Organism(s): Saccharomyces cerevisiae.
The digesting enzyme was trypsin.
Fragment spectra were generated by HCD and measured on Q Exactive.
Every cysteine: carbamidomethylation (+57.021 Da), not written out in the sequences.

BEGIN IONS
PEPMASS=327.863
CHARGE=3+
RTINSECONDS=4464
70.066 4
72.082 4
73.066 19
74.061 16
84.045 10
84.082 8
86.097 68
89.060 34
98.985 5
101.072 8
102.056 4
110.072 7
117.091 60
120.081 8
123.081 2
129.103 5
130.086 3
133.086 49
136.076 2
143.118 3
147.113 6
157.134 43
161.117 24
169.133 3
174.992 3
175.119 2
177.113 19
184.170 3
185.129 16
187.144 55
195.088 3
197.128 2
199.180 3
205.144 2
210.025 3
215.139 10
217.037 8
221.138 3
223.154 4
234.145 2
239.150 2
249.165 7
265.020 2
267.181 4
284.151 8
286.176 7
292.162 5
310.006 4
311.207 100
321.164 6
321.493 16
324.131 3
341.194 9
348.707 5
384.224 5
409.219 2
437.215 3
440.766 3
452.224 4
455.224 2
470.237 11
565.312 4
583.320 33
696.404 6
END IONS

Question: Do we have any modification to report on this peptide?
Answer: No reportable modification.

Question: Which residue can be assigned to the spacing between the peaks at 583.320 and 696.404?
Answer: A residue mass of 113.084, that of leucine or isoleucine (L/I), matches the observed gap of 113.084.

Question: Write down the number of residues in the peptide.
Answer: The peptide is 9 residues long.

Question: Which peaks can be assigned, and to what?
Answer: 74.061 -> y1²⁺ | 84.045 -> imm(E-H2O) | 84.082 -> imm(K-NH3) | 86.097 -> imm(L/I) | 102.056 -> imm(E) | 110.072 -> imm(H) | 129.103 -> y1-H2O | 130.086 -> y1-NH3 | 147.113 -> y1 | 187.144 -> a2 | 197.128 -> b2-H2O | 215.139 -> b2 | 286.176 -> b3 | 292.162 -> y5²⁺ | 324.131 -> int EGH | 341.194 -> y3 | 348.707 -> y6²⁺ | 384.224 -> y7²⁺ | 437.215 -> int LEGH | 440.766 -> y8²⁺ | 452.224 -> y4-H2O | 470.237 -> y4 | 565.312 -> y5-H2O | 583.320 -> y5 | 696.404 -> y6

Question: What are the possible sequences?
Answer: TLAILEGHK (confidence 0.99)